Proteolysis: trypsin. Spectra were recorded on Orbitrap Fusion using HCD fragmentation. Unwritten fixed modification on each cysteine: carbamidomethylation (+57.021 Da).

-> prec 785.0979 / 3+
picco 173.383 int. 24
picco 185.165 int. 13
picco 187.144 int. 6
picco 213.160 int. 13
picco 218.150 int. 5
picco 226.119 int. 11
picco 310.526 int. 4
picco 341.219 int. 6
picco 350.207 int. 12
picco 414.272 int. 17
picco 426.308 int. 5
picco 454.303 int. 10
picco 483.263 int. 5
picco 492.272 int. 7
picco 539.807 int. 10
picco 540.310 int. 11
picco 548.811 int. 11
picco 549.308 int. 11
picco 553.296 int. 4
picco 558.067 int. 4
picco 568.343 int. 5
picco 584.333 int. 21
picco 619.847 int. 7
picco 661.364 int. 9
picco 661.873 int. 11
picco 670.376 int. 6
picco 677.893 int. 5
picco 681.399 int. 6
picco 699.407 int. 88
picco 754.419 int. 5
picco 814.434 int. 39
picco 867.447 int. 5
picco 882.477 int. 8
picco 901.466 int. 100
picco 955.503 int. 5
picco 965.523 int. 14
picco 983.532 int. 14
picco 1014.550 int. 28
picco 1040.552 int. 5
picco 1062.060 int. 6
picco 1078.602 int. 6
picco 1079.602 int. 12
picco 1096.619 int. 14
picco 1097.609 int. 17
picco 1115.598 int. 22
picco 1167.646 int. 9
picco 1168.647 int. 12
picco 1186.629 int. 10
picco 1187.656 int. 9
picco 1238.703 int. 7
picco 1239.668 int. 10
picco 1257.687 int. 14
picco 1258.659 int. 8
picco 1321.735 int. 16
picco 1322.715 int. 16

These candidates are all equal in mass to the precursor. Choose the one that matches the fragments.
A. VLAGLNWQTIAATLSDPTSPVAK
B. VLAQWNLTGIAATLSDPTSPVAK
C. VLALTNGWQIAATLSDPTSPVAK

VLAGLNWQTIAATLSDPTSPVAK (A). Number of matched b and y ions: 20 for A, 15 for B and 15 for C.

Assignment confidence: very strong, 99%
Marked peaks: y(9) = 901.466, y(7) = 699.407, y(8) = 814.434, y(10) = 1014.550, y(11) = 1115.598, y(6)-H2O = 584.333, y(4) = 414.272, b(13)-H2O = 1321.735, b(13)-NH3 = 1322.715, b(10) = 1096.619, y(13) = 1257.687, b(9) = 983.532, b(9)-H2O = 965.523, a(2) = 185.165, b(2) = 213.160, b(11) 13C = 1168.647, b(10)-NH3 = 1079.602, y(7)++ = 350.207, b(5) = 454.303, y(12) = 1186.629, y(13)-H2O = 1239.668, b(11) = 1167.646, b(8) = 882.477, b(12) = 1238.703, b(10)-H2O = 1078.602, y(7)-H2O = 681.399, y(21)-H2O++ = 1062.060, b(4) = 341.219, b(7) = 754.419, b(6) = 568.343, a(5) = 426.308, y(2) = 218.150, int. PTSPVA = 553.296